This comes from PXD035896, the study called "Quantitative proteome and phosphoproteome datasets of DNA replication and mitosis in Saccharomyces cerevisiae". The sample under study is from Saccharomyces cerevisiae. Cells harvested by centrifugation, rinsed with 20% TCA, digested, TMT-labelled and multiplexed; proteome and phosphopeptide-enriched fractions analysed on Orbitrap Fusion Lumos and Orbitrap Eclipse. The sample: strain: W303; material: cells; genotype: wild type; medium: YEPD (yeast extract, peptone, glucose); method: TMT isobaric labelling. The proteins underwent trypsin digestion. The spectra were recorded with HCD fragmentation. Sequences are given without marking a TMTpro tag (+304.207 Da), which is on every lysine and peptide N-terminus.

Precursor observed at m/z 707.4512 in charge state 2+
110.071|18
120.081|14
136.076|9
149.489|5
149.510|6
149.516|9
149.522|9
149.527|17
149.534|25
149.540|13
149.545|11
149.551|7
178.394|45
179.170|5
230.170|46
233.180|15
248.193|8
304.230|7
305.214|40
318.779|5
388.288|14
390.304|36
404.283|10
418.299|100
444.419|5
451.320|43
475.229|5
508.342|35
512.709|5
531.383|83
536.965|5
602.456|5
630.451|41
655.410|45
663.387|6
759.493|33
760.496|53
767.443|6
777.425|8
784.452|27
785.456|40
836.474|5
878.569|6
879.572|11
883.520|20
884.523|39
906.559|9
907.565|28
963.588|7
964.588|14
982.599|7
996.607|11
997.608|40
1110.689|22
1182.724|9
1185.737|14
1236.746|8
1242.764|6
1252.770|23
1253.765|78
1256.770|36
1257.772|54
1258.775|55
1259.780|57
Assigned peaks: {"418.299": "b1+", "531.383": "b2+", "655.410": "y3+", "451.320": "y1+", "630.451": "b3+", "305.214": "whole tag", "390.304": "a1+", "508.342": "y2+", "759.493": "b4+", "784.452": "y4+", "883.520": "y5+", "120.081": "Imm-F", "996.607": "y6+", "906.559": "b5+", "963.588": "b6+", "878.569": "a5+", "602.456": "a3+"}
First choice: LLVEFGK, 99%
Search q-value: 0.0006; Observed mass: 1412.888 Da